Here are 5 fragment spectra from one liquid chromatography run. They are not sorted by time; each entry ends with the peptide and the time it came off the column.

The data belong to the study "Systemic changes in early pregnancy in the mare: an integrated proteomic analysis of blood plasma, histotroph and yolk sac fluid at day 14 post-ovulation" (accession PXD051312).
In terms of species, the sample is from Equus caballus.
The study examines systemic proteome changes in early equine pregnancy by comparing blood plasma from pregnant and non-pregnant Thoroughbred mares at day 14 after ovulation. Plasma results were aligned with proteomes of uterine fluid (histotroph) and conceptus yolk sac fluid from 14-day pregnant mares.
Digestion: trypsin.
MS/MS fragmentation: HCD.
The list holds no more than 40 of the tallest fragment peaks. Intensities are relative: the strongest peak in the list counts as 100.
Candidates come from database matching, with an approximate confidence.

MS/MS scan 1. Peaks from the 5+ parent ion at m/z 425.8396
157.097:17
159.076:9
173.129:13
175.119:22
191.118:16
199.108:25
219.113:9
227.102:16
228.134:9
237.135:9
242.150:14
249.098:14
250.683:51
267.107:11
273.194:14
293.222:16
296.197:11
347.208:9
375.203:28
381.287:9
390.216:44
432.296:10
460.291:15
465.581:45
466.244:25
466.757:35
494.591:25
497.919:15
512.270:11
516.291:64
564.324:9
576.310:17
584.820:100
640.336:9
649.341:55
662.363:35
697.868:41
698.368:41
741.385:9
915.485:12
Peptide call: LKAFLASPEHVNRPVFGSR
Confidence: 99%
Other candidates: none found
Fragment annotation: [(159.08, "AS internal"), (175.12, "y1"), (191.12, "AF-CO internal"), (199.11, "PE-CO internal"), (219.11, "AF internal"), (227.10, "PE internal"), (237.14, "HV internal"), (249.10, "EH-H2O internal"), (267.11, "EH internal"), (296.20, "b3-NH3"), (347.21, "KAF internal"), (390.22, "y10+++"), (432.30, "a4"), (460.29, "b4"), (465.58, "y12+++"), (466.24, "y4"), (466.76, "y8++"), (494.59, "y13+++"), (516.29, "y9++"), (576.31, "y10-NH3++"), (584.82, "y10++"), (640.34, "y11-H2O++"), (649.34, "y11++"), (662.36, "y6"), (697.87, "y12++"), (698.37, "y12++ M+1"), (741.39, "y13++"), (915.49, "y8-NH3")]
tR = 63.8 min

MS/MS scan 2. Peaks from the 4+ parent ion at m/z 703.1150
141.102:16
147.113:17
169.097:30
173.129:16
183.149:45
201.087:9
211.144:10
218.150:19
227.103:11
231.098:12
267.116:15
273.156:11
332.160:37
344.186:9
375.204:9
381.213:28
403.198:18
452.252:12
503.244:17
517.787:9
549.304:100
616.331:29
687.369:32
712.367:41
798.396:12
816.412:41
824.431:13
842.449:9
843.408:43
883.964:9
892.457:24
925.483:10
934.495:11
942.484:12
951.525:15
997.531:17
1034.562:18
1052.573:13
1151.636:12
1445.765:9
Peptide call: SGKTELAEPIAVRPTSETVMYPAYAK
Confidence: 99%
Other candidates: none found
Fragment annotation: [(141.10, "PA-CO internal"), (147.11, "y1"), (169.10, "PA internal"), (183.15, "PI-CO internal"), (201.09, "AE internal"), (211.14, "PI internal"), (218.15, "y2"), (227.10, "EP internal"), (231.10, "TE internal"), (273.16, "b3"), (332.16, "YPA internal"), (344.19, "b7++"), (381.21, "y3"), (403.20, "PAYA internal"), (452.25, "y4"), (503.24, "b5"), (549.30, "y5"), (616.33, "b6"), (687.37, "b7"), (712.37, "y6"), (798.40, "b8-H2O"), (816.41, "b8"), (843.41, "y7"), (883.96, "b17++"), (892.46, "y16++"), (925.48, "b18-H2O++"), (934.50, "b18++"), (942.48, "y8"), (997.53, "y18++")]
tR = 74.4 min

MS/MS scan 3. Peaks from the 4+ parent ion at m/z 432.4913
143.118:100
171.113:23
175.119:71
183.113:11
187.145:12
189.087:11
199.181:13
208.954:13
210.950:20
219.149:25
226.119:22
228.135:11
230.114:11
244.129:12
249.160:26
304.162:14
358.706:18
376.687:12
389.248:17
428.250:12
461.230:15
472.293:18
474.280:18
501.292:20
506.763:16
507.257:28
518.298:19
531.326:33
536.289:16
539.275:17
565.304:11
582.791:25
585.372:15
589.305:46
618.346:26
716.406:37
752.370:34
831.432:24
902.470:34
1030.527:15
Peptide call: AVLDKAVQADGQVKER
Confidence: 99%
Other candidates: none found
Fragment annotation: [(143.12, "a2"), (171.11, "b2"), (175.12, "y1"), (228.14, "VQ internal"), (244.13, "DK internal"), (304.16, "y2"), (358.71, "y6++"), (428.25, "LDKA internal"), (506.76, "y9-H2O++"), (507.26, "y9-NH3++"), (531.33, "y4"), (565.30, "y10++"), (716.41, "y6"), (831.43, "y7"), (902.47, "y8"), (1030.53, "y9")]
tR = 41.1 min

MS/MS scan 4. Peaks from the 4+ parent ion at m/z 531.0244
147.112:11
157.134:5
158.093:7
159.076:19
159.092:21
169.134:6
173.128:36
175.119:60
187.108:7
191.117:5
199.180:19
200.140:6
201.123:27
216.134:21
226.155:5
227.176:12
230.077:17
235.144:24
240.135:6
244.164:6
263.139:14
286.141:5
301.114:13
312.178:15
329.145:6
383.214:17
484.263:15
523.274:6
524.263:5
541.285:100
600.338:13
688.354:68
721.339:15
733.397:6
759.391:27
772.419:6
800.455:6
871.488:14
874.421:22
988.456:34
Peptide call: ASLSKLGDVYVNDAFGTAHR
Confidence: 99%
Other candidates: none found
Fragment annotation: [(158.09, "y1-NH3"), (159.08, "b2"), (173.13, "SL-CO internal"), (175.12, "y1"), (201.12, "SL internal"), (216.13, "SK internal"), (230.08, "ND internal"), (235.14, "b5-H2O++"), (244.16, "a3"), (263.14, "VY internal"), (286.14, "LGD internal"), (301.11, "NDA internal"), (312.18, "y2"), (329.15, "VND internal"), (383.21, "y3"), (484.26, "y4"), (523.27, "y5-H2O"), (524.26, "y5-NH3"), (541.29, "y5"), (688.35, "y6"), (759.39, "y7"), (772.42, "b8"), (871.49, "b9"), (874.42, "y8"), (988.46, "y9")]
tR = 75.6 min

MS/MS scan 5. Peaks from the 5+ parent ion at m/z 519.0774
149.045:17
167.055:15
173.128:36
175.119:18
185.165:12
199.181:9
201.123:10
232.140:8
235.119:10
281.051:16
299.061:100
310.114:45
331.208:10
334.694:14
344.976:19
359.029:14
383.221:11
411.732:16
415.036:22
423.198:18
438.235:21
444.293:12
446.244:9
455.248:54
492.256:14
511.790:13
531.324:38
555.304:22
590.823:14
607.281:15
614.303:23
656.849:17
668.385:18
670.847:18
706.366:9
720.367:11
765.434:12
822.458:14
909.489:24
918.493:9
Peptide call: DGHLWKYRGNLAASLSGPHSIVGR
Confidence: 99%
Other candidates: none found
Fragment annotation: [(173.13, "SL-CO internal"), (175.12, "y1"), (201.12, "SL internal"), (232.14, "y2"), (235.12, "PH internal"), (310.11, "b3"), (331.21, "y3"), (334.69, "y6++"), (383.22, "y7++"), (411.73, "y8++"), (423.20, "b4"), (444.29, "y4"), (446.24, "y9-H2O++"), (455.25, "y9++"), (511.79, "y10++"), (531.32, "y5"), (555.30, "y11++"), (590.82, "y12++"), (614.30, "b10++"), (668.39, "y6"), (670.85, "b11++"), (706.37, "b12++"), (765.43, "y7"), (822.46, "y8"), (909.49, "y9")]
tR = 74.1 min